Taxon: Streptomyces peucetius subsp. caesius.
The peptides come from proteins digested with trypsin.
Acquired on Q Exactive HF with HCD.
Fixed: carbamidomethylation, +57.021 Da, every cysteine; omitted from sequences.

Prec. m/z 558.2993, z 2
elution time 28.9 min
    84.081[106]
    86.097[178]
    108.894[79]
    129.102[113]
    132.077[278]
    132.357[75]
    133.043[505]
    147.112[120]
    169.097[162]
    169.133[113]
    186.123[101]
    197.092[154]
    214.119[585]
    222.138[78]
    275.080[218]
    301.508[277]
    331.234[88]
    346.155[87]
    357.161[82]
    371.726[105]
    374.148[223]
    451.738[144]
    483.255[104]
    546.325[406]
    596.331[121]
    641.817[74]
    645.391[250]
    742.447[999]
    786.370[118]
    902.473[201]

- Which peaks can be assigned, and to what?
  742.447	y7
214.119	b2
133.043	imm(C(cam))
546.325	y5
645.391	y6
374.148	b3
275.080	int(NC)
902.473	y8
86.097	imm(L/I)
197.092	b2-NH3
451.738	y8 2+
147.112	y1
129.102	y1-H2O
84.081	imm(K-NH3)
371.726	y7 2+
483.255	int(PVSQA)
186.123	a2
331.234	y3
346.155	a3
357.161	int(CPV)

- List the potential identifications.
  VNCPVSQALK
ID confidence: very high, 99%

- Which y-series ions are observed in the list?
  y1, y3, y5, y6, y7 and y8.